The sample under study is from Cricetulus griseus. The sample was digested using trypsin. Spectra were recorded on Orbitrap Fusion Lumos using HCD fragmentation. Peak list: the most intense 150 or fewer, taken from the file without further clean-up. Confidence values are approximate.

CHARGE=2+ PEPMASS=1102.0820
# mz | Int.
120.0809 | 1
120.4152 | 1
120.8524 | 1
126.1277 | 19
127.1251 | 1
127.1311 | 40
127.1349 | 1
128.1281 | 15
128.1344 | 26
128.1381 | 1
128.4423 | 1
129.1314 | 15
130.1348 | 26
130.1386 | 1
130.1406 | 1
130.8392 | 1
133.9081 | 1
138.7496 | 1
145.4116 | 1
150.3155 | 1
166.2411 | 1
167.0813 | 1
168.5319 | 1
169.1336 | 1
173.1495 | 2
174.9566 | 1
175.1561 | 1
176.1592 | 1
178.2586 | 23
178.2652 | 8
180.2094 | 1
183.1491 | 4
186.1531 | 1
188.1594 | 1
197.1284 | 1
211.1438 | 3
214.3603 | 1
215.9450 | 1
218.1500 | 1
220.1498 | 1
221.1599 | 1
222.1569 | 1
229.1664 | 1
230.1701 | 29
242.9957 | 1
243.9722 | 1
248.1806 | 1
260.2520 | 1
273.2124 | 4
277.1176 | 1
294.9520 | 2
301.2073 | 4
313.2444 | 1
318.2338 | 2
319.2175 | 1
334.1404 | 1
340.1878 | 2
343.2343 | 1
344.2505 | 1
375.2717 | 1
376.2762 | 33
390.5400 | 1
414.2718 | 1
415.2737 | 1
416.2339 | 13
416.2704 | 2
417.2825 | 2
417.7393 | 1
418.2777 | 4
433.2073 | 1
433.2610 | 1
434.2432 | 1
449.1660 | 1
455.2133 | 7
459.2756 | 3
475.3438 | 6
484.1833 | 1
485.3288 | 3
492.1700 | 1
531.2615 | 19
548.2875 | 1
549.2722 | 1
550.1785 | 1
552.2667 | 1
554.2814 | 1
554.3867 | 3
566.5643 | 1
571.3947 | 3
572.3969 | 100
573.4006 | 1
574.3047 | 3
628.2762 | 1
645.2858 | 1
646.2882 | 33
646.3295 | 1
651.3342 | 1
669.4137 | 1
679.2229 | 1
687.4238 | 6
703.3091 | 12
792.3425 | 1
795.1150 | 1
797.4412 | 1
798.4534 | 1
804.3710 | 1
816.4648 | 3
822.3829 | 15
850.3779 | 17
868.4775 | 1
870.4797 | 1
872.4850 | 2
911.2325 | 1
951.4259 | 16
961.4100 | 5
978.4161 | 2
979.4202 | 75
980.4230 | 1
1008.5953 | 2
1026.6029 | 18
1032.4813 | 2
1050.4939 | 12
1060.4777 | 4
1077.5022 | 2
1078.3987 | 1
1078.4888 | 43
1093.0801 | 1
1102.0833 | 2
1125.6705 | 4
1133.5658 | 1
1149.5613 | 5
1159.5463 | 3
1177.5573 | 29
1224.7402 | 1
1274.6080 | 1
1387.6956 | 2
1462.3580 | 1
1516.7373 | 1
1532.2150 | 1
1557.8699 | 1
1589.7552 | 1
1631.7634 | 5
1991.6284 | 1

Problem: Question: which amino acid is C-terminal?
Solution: K, that is, lysine.

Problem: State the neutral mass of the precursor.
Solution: (m/z − 1.00728) × 2 = 2202.149 Da.

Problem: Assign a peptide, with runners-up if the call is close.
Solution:
* (tmt)-ADDDGFEVVPIEDPVK(tmt) - 99%

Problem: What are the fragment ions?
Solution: 120.0809 [immonium F], 126.1277 [tag reporter], 127.1251 [tag reporter], 127.1311 [tag reporter], 127.1349 [tag reporter], 128.1281 [tag reporter], 128.1344 [tag reporter], 128.1381 [tag reporter], 129.1314 [tag reporter], 130.1348 [tag reporter], 130.1386 [tag reporter], 130.1406 [tag reporter], 169.1336 [int VP-CO], 183.1491 [int PI-CO], 197.1284 [int VP], 211.1438 [int PI], 230.1701 [whole tag], 273.2124 [a1], 277.1176 [int FE], 301.2073 [b1], 334.1404 [int GFE], 340.1878 [int PIE], 376.2762 [y1], 416.2339 [b2], 433.2073 [int GFEV], 449.1660 [int DGFE], 455.2133 [int PIED], 475.3438 [y2], 531.2615 [b3], 552.2667 [int PIEDP], 554.3867 [y3-H2O], 572.3969 [y3], 573.4006 [y3 isotope], 628.2762 [b4-H2O], 646.2882 [b4], 651.3342 [int PIEDPV], 669.4137 [y4-H2O], 687.4238 [y4], 703.3091 [b5], 798.4534 [y5-H2O], 816.4648 [y5], 822.3829 [a6], 850.3779 [b6], 951.4259 [a7], 961.4100 [b7-H2O], 979.4202 [b7], 980.4230 [b7 isotope], 1008.5953 [y7-H2O], 1026.6029 [y7], 1050.4939 [a8], 1060.4777 [b8-H2O], 1078.4888 [b8], 1093.0801 [prec-H2O 2+], 1102.0833 [prec 2+], 1125.6705 [y8], 1149.5613 [a9], 1159.5463 [b9-H2O], 1177.5573 [b9], 1224.7402 [y9], 1274.6080 [b10], 1387.6956 [b11], 1516.7373 [b12], 1557.8699 [y12], 1631.7634 [b13]

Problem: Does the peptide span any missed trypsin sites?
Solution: None present.

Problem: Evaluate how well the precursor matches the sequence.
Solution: The computed m/z is 1102.0804; the error is therefore +1.5 ppm.

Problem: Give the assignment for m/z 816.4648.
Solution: That's y5 at m/z 816.4648, in other words the last 5 residues (EDPVK), charge 1+.

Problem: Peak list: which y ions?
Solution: y1, y2, y3, y4, y5, y7, y8, y9 and y12.